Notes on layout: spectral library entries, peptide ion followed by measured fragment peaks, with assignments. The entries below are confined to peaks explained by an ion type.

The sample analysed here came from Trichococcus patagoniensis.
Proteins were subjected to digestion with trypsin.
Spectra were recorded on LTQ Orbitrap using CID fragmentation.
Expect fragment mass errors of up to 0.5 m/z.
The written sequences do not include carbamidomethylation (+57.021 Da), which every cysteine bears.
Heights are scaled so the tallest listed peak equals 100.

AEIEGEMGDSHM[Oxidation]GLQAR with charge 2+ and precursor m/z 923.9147
544.13	40	y5
609.67	16	y11^2
629.02	30	b6
691.27	20	y6
702.61	57	y13^2
767.08	14	y14^2
817.14	15	b8
823.93	59	y15^2
1030.23	18	y9
1087.18	100	y10
1156.20	25	b11
1218.31	57	y11
1219.17	8	y11 13C
1303.38	61	b12
1672.47	18	b16
Reliability: 0.99

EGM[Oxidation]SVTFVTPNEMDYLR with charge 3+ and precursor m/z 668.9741
484.71	21	b9^2
519.16	100	y8^2
569.33	68	y9^2
619.09	34	y10^2
692.43	30	y11^2
743.47	48	y12^2
866.97	73	b8
915.67	10	b16^2
938.24	6	y16^2
968.09	36	b9
1037.46	52	y8
1308.30	8	b12
Reliability: 0.99

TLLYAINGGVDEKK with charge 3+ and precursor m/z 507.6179
187.17	4	a2
653.87	100	y12^2
732.26	2	y7
1030.64	6	y10
Reliability: 0.98

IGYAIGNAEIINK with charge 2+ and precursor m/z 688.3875
333.96	3	b3
374.01	11	y3
404.80	23	b4
487.24	11	y4
489.99	17	a5
517.93	27	b5
575.06	5	b6
603.09	15	y11^2
616.13	9	y5
679.34	15	precursor-18^2
760.28	3	b8
801.20	16	y7
841.11	2	y8-17
858.21	100	y8
859.31	2	y8 13C
872.09	5	b9-17
889.04	8	b9
971.28	42	y9
985.14	7	b10-17
1002.15	21	b10
1042.27	19	y10
1115.24	16	b11
1229.31	8	b12
Reliability: 0.99